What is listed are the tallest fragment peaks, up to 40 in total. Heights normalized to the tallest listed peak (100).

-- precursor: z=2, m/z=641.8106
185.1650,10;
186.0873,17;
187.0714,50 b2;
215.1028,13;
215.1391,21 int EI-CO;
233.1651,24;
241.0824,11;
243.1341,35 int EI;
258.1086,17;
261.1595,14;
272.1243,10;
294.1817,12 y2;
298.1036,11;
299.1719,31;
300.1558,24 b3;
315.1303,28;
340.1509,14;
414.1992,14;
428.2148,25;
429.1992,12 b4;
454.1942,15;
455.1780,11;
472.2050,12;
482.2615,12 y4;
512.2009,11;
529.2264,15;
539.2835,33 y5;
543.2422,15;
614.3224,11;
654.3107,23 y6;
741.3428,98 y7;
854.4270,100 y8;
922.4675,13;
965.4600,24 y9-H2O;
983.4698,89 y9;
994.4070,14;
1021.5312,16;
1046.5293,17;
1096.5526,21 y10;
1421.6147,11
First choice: GEIELSDGSTFK
How sure: 0.99
Theoretical neutral mass: 1281.6089 Da
Mass error: -1.7 ppm
Explained intensity: 58%
Backbone bonds with an ion: 8 of 11
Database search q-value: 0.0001
Protein match: Nucleoporin NUP192 (NUP192, P47054)
Position in protein: 54-65
Protein's organism: Saccharomyces cerevisiae
Precursor neutral mass: 1281.607 Da
Order not shown by the fragments: G1-E2, S9-T10, F11-K12

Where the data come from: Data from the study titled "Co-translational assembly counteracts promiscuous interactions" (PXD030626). The specimen is from Saccharomyces cerevisiae. Conditions of this sample: material: affinity pull-down eluate. Protease used: trypsin. The peptides were measured on Orbitrap Fusion Lumos. Fragment peaks have been charge-reduced to 1+ wherever their charge could be determined.